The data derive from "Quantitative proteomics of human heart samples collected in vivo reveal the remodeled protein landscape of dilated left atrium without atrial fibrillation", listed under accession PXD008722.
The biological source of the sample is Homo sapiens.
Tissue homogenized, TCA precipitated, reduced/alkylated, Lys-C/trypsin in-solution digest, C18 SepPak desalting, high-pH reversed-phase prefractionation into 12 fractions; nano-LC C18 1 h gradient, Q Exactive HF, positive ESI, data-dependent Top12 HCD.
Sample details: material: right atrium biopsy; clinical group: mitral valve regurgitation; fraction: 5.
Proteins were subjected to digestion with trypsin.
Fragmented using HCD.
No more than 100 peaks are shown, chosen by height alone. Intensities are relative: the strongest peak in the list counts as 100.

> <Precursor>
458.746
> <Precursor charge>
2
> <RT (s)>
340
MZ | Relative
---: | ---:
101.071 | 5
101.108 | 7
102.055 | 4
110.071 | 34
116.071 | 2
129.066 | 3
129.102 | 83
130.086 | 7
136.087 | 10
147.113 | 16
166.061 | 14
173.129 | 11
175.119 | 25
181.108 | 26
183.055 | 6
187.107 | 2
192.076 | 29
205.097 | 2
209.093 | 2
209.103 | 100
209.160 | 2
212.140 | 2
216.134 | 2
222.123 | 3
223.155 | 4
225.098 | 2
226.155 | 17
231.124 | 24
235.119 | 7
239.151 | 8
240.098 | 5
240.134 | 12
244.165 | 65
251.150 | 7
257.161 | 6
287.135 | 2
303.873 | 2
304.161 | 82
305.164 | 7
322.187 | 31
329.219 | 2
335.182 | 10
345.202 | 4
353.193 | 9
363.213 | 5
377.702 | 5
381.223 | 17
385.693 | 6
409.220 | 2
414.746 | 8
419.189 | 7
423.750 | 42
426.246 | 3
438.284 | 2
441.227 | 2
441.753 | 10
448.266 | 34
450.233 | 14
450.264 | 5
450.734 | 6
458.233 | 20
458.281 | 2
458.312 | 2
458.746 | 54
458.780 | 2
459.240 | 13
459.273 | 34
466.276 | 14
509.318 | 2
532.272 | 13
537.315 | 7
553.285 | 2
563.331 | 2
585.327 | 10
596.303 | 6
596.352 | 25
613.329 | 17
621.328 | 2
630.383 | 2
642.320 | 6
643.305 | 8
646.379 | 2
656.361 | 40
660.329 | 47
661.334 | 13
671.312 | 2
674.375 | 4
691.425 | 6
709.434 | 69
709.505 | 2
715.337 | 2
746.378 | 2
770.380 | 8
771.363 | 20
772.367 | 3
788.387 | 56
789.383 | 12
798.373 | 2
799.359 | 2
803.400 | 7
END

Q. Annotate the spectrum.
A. 101.071: Q immonium, 101.108: a1, 102.055: E immonium, 175.119: y1, 239.151: b2-H2O, 240.134: b2-NH3, 257.161: b2, 287.135: y2-NH3, 304.161: y2, 305.164: y2 iso1, 385.693: y6-H2O(2+), 419.189: y3, 450.233: p-NH3(2+), 450.734: p-NH3(2+) iso1, 458.746: p(2+), 532.272: y4, 596.303: b5-NH3, 613.329: b5, 642.320: y5-H2O, 643.305: y5-NH3, 660.329: y5, 661.334: y5 iso1, 770.380: y6-H2O, 771.363: y6-NH3, 772.367: y6-NH3 iso1, 788.387: y6

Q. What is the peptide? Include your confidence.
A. KQQLDER 99%

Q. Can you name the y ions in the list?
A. y1, y2, y3, y4, y5 and y6.

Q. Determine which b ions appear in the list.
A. b2 and b5.

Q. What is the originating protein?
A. Myosin-3 (MYH3, P11055), residues 1074 to 1080; number of other genes with the same peptide: 1.

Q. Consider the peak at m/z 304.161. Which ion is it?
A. The peak at m/z 304.161 is assigned to y2, which represents the last 2 residues (ER), charge 1+.